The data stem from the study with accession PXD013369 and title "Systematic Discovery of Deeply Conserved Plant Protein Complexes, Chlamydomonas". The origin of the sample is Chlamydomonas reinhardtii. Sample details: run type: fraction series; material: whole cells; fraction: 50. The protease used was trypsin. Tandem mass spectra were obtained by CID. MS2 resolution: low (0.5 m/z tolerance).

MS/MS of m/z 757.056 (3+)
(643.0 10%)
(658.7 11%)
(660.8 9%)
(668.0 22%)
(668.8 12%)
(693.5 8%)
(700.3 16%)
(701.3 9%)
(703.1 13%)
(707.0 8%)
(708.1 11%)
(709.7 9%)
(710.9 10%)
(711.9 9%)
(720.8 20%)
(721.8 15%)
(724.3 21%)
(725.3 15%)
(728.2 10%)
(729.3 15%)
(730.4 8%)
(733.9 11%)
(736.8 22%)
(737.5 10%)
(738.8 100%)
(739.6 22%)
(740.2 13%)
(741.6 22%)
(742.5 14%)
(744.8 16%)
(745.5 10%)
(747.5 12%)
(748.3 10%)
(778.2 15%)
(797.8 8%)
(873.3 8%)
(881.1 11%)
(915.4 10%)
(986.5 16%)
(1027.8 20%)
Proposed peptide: SQSEDKPVVNGAAATNPAGTAKR, probability 0.90
PTMs: none
Chemical formula: C93H157N31O35
Intensity explained: 12%
Backbone bonds with an ion: 4 of 22
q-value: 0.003
Source protein: Uncharacterized protein (CHLRE_06g289950v5, A0A2K3DQ74)
Species: Chlamydomonas reinhardtii
Residues whose order the peaks leave open: S1-Q2, S3-A13, T15-N16, P17-R23
What each peak is: 700.3 [y7] | 701.3 [y7 isotope] | 915.4 [y9] | 986.5 [y10] | 1027.8 [y21^2+]